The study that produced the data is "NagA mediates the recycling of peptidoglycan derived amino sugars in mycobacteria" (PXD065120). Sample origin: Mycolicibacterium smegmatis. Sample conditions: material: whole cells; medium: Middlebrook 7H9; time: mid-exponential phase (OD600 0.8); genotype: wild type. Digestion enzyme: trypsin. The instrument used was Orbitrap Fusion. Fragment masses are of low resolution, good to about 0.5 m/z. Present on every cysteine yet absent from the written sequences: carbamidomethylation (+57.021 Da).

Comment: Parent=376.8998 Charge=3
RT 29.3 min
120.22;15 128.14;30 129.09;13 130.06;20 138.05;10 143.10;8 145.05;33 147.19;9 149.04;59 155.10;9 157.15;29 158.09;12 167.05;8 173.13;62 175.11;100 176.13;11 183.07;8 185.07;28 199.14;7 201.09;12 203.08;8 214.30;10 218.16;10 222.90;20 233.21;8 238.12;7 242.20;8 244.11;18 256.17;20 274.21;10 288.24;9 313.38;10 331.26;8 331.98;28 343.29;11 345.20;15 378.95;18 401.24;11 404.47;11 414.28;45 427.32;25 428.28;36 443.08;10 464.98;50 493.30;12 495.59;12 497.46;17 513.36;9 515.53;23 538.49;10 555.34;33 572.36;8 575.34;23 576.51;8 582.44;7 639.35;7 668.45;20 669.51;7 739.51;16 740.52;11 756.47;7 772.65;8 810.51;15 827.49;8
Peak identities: [(175.11, "y1"), (331.26, "y2"), (572.36, "y4"), (756.47, "y6"), (378.95, "y6++"), (827.49, "y7"), (414.28, "y7++"), (464.98, "y8++"), (515.53, "y9++"), (201.09, "b2"), (427.32, "y3-NH3"), (555.34, "y4-NH3"), (183.07, "b2-H2O"), (173.13, "a2"), (274.21, "a3"), (222.90, "b5++ or y3++"), (343.29, "y5++ or b7++")]
Sequence: VTTAALQLRR, probability 0.99
Chemical formula: C48H89N17O14
Mass error: +0.1 ppm
Backbone bonds with an ion: 7 of 9
Protein: Putative maltooligosyltrehalose synthase (MSMEG3192, A4ZHS7)
Location: 657-666
Organism: Mycolicibacterium smegmatis
Precursor neutral mass: 1127.678 Da
Order taken from the database: A5-L6, Q7-L8